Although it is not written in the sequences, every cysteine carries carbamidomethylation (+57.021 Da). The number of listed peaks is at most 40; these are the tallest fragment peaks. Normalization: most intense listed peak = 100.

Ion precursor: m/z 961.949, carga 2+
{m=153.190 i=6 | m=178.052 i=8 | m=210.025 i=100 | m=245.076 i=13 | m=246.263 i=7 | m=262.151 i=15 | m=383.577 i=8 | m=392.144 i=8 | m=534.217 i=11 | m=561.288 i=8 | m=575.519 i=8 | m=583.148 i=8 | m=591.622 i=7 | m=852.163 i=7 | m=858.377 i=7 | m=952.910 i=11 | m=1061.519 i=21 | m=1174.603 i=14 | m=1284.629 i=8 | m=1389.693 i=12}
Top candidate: DEFAASQLVSQADVEDAK
ID confidence: probable, 90%
Modifications: none; Molecular formula: C81H127N21O33; Theoretical neutral mass: 1921.8905 Da; Bond coverage: 6 of 17; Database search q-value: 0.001; Measured neutral mass: 1921.883 Da; Residues whose order the peaks leave open: D1-E2, S6-Q7, V9-D13, V14-K18
Peak assignments:
245.076,b(2)
392.144,b(3)
534.217,b(5)
561.288,y(5)
858.377,y(8)-NH3
1061.519,y(10)
1174.603,y(11)
1284.629,y(12)-H2O
1389.693,y(13)

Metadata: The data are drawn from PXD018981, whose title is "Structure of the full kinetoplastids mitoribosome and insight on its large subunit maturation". Species in the dataset: Leishmania tarentolae and Trypanosoma cruzi cruzi. The proteins underwent trypsin digestion. Data acquired on Q Exactive.